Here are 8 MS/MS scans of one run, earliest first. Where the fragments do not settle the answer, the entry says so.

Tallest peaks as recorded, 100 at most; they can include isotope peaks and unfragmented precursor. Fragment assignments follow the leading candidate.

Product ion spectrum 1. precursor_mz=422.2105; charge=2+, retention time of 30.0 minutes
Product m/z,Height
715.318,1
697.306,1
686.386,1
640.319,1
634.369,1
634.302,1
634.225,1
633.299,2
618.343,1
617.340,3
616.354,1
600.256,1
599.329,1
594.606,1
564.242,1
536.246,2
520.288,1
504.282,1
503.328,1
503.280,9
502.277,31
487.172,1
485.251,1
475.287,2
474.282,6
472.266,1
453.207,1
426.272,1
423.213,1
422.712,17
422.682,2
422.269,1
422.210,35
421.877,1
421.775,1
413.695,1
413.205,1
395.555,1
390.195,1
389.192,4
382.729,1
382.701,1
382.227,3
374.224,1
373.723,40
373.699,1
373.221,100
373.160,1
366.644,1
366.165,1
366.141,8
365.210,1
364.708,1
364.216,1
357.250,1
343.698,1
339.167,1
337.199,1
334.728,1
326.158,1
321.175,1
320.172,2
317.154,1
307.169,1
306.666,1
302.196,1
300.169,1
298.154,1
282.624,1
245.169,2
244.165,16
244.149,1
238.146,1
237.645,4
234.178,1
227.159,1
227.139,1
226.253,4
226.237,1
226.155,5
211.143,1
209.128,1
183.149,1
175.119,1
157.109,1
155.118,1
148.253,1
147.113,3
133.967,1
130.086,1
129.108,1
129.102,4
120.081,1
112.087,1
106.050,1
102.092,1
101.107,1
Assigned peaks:
147.113  y1
244.165  y2
366.141  b3
600.256  b5
697.306  b6
129.102  y1-H2O
130.086  y1-NH3
226.155  y2-H2O
227.139  y2-NH3
502.277  b5-H3PO4
599.329  b6-H3PO4
300.169  b6-H3PO4++
373.221  p-H3PO4++
413.205  p-H2O++
413.695  p-NH3++
422.210  p++
487.172  int AT[Phospho]PH
101.107  Imm-K
245.169  y2 isotope
373.723  p-H3PO4++ isotope
374.224  p-H3PO4++ 2nd isotope
422.712  p++ isotope
423.213  p++ 2nd isotope
503.280  b5-H3PO4 isotope
504.282  b5-H3PO4 2nd isotope
Top candidate: LAT[Phospho]PHPK (0.30) / another sequence or form (0.70)
Observed mass: 842.406 Da

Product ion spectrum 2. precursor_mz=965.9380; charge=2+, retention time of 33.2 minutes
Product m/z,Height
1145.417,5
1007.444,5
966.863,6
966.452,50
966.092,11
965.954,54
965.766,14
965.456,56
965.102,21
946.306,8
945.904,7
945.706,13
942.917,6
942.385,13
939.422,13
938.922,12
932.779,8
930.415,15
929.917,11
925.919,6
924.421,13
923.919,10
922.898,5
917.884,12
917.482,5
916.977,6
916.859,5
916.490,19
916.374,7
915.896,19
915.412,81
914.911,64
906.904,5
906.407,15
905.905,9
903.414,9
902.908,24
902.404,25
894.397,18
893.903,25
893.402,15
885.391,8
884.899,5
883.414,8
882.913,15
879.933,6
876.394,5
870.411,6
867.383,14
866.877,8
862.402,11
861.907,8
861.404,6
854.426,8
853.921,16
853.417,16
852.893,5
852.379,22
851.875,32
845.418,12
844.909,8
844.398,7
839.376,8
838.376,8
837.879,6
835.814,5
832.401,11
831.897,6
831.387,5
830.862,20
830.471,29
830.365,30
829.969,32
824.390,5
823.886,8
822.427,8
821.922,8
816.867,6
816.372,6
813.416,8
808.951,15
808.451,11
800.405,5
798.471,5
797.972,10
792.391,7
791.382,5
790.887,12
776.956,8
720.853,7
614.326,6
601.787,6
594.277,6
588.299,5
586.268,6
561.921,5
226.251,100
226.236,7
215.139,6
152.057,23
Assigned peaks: no ion series assigned
Top candidate: no peptide assigned
Observed mass: 1929.861 Da

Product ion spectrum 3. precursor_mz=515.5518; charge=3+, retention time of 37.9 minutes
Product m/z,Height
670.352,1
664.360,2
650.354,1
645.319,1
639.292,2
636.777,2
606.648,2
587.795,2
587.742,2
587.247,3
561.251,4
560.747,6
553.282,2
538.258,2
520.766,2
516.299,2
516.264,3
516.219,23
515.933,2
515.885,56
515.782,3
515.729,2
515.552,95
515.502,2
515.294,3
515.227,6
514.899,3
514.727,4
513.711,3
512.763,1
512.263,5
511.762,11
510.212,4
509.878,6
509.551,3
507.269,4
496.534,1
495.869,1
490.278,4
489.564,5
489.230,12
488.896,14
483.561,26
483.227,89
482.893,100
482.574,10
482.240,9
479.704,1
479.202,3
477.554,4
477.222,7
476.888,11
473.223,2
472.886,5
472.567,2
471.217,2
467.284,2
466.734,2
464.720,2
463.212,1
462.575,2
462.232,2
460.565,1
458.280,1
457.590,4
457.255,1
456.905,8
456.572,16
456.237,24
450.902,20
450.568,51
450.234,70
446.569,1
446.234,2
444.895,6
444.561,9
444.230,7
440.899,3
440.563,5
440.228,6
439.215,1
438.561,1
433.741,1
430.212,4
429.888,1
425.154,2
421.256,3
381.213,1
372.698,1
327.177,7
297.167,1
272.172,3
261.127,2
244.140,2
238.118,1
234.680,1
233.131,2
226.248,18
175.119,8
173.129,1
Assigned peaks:
175.119  y1
421.256  y3
560.747  y8++
244.140  b2
425.154  b3
479.202  b7++
490.278  y4-H3PO4
511.762  y8-H3PO4++
327.177  b3-H3PO4
372.698  b6-H3PO4++
430.212  b7-H3PO4++
513.711  b8-H3PO4++
587.247  b9-H3PO4++
636.777  b10-H3PO4++
482.893  p-H3PO4+++
509.551  p-H2O+++
509.878  p-NH3+++
515.552  p+++
479.704  b7++ isotope
483.227  p-H3PO4+++ isotope
483.561  p-H3PO4+++ 2nd isotope
510.212  p-NH3+++ isotope
512.263  y8-H3PO4++ isotope
512.763  y8-H3PO4++ 2nd isotope
515.885  p+++ isotope
516.219  p+++ 2nd isotope
561.251  y8++ isotope
Top candidate: RST[Phospho]FRNDS[Phospho]FVR (0.85) / RS[Phospho]TFRNDS[Phospho]FVR (0.05)
Monoisotopic mass: 1543.6334 Da
Error: +0.1 ppm
Observed mass: 1543.634 Da
Order taken from the database: R1-S2, F4-D7, F9-V10

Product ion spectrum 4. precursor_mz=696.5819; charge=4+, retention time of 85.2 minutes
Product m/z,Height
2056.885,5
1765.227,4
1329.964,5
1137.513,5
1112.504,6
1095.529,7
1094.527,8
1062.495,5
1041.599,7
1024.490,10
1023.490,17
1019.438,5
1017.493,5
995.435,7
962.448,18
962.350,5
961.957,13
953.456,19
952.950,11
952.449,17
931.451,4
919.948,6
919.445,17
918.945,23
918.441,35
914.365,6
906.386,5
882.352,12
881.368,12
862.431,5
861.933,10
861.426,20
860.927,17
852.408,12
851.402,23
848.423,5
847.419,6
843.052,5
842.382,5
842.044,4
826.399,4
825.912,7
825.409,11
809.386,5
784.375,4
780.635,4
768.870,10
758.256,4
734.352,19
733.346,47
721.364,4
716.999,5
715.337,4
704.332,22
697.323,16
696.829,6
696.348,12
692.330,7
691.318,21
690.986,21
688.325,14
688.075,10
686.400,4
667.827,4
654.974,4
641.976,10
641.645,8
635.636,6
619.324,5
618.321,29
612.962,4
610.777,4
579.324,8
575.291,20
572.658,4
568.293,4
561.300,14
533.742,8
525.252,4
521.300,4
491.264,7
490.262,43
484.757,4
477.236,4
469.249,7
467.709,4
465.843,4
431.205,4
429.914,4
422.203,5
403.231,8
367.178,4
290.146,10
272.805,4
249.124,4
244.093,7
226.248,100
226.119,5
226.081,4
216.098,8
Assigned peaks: no ion series assigned
Top candidate: unidentified
Observed mass: 2782.298 Da

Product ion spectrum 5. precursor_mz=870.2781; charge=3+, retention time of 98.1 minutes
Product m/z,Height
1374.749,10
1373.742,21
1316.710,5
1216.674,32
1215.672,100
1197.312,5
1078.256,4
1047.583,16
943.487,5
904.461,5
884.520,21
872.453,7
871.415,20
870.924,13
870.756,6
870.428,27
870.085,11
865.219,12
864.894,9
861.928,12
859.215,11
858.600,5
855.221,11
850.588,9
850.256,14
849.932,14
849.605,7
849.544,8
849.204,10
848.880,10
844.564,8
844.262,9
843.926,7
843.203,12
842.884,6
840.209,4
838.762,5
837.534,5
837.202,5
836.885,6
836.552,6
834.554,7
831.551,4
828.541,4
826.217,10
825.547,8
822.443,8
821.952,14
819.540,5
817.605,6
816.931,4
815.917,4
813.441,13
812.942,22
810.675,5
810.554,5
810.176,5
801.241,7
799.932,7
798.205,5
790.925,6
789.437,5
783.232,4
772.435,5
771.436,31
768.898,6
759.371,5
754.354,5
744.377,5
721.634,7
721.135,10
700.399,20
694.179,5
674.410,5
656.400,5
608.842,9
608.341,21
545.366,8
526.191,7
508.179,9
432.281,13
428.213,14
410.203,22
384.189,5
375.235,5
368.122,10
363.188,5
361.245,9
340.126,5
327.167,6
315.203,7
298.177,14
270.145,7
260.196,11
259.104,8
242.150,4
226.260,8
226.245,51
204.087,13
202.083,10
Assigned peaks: no ion series assigned
Top candidate: unidentified
Observed mass: 2607.812 Da

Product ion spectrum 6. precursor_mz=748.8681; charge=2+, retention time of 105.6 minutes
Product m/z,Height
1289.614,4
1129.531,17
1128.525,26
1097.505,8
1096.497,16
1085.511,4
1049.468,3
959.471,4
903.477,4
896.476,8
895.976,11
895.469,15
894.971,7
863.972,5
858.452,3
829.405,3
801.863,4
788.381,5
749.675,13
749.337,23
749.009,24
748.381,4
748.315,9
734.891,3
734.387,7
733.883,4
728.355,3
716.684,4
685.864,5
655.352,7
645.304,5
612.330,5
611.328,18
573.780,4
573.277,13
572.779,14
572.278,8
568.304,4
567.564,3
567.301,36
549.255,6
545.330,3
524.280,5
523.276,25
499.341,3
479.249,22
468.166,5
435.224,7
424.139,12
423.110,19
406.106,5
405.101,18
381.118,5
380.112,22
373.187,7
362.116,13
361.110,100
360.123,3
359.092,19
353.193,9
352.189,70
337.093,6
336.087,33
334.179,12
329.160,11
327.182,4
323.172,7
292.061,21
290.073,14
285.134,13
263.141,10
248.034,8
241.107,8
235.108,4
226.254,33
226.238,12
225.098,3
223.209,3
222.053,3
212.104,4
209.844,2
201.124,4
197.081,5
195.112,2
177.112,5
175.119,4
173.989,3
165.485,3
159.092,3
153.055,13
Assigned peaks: no ion series assigned
Top candidate: no reliable match
Observed mass: 1495.722 Da

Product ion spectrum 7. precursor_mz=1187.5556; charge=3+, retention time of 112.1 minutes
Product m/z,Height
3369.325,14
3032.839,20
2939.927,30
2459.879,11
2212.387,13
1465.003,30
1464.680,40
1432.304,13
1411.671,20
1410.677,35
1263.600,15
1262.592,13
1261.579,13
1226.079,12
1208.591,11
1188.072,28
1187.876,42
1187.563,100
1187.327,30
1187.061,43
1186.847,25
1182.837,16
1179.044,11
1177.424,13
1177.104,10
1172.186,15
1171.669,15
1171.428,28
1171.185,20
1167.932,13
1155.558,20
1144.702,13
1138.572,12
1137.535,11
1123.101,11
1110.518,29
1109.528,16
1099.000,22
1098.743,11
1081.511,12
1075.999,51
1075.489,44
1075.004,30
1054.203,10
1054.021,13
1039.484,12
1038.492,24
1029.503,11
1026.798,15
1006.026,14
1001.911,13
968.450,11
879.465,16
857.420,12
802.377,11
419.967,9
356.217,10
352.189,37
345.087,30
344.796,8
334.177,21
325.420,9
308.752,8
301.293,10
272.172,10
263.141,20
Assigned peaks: no ion series assigned
Top candidate: no reliable match
Observed mass: 3559.645 Da

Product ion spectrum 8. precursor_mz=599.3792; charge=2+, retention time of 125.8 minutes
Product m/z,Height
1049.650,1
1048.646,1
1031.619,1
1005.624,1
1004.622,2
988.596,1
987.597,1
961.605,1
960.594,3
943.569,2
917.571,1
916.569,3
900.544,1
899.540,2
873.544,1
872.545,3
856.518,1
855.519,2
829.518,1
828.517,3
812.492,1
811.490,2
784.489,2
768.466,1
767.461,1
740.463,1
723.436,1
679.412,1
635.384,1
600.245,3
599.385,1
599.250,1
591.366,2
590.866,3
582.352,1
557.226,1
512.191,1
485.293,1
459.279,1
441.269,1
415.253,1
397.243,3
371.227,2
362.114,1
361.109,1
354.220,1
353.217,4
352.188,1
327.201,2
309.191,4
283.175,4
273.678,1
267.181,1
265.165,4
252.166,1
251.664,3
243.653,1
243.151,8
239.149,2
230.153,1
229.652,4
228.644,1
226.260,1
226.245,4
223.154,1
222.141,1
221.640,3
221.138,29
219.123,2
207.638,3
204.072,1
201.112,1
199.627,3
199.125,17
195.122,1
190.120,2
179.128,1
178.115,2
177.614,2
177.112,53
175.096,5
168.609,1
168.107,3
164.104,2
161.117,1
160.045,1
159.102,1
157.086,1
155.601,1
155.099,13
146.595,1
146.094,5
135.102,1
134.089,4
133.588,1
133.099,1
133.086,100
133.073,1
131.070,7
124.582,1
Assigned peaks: no ion series assigned
Top candidate: no reliable match
Observed mass: 1196.744 Da

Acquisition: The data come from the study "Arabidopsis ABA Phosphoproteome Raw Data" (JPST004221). The sample was taken from Arabidopsis thaliana. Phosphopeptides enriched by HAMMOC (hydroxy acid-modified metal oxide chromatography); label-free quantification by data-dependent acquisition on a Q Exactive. The sample: strain: Col-0; genotype: wild type; material: root; treatment: abscisic acid (ABA); dose: 50 µM; time: 0 min; extract: phosphopeptide enrichment (HAMMOC). The digestion used trypsin. Tandem mass spectra were obtained on Q Exactive by means of HCD fragmentation.